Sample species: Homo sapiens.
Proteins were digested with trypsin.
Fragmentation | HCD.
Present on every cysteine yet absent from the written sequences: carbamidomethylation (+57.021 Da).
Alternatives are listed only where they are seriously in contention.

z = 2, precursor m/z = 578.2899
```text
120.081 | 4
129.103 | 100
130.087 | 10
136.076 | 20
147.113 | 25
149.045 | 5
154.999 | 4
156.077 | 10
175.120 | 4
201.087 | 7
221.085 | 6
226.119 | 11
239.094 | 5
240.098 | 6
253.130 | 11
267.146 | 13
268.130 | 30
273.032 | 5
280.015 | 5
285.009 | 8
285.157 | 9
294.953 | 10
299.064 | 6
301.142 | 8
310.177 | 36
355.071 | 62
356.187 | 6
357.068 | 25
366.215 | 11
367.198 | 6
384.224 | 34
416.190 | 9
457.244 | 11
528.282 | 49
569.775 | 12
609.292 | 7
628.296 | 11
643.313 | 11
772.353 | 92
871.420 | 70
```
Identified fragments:
120.081 F immonium
129.103 y1-H2O
130.087 y1-NH3
136.076 Y immonium
147.113 y1
267.146 b2-H2O
268.130 b2-NH3
285.157 b2
310.177 y2
366.215 b3-H2O
367.198 b3-NH3
384.224 b3
457.244 y3
528.282 y4
569.775 p-NH3^2+
628.296 b5
643.313 y5
772.353 y6
871.420 y7
Match: (+42.01)-NKVEDAFYK, 0.99
Formula: C53H78N12O17
Measured neutral mass: 1154.565 Da
Residues whose order the peaks leave open: N1-K2